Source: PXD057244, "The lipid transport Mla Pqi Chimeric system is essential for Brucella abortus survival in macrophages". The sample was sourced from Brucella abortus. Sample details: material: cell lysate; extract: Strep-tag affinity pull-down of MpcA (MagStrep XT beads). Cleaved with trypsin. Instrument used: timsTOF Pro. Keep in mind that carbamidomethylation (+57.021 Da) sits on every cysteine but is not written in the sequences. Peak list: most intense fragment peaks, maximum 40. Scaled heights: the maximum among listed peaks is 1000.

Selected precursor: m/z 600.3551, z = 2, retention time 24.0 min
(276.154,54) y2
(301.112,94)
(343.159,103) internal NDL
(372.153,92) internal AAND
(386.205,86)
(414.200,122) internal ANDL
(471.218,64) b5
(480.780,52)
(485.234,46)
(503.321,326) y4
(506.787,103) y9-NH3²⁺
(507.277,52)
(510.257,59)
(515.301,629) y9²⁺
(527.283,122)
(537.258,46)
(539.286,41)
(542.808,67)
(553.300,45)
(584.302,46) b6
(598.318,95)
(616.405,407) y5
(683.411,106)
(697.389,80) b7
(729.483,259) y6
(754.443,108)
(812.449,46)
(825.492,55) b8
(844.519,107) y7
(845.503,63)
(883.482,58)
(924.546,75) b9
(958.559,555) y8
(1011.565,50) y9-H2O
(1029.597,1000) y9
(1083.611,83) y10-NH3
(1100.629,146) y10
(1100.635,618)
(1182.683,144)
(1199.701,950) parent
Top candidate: VAANDLIKVEK, probability 0.99
Calculated monoisotopic mass: 1198.6921 Da
Explained intensity: 73%
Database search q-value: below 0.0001
From protein: Large ribosomal subunit protein bL21 (rplU, Q8VW57)
Precursor neutral mass: 1198.696 Da